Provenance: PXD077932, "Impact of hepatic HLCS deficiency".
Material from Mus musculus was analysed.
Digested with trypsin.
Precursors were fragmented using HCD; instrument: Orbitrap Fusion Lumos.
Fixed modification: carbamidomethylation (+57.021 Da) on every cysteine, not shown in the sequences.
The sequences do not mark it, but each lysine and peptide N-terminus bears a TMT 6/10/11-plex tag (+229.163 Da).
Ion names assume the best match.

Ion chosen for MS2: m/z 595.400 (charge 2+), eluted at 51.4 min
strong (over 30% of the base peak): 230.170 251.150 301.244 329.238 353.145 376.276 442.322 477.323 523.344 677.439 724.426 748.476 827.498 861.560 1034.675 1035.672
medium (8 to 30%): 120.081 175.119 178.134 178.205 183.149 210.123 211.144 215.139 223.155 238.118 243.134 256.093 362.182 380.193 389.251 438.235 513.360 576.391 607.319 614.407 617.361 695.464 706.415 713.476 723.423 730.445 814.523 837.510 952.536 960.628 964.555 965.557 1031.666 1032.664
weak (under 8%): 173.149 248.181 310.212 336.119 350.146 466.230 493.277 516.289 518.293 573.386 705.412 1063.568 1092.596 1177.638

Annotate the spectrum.
* 376.276 = y1
* 477.323 = y2
* 576.391 = y3
* 677.439 = y4
* 748.476 = y5
* 861.560 = y6
* 329.238 = b1
* 442.322 = b2
* 513.360 = b3
* 614.407 = b4
* 713.476 = b5
* 814.523 = b6
* 695.464 = b5-H2O
* 301.244 = a1
* 230.170 = whole tag

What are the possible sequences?
VLATVTK
Confidence: 99%
Alternatives: none found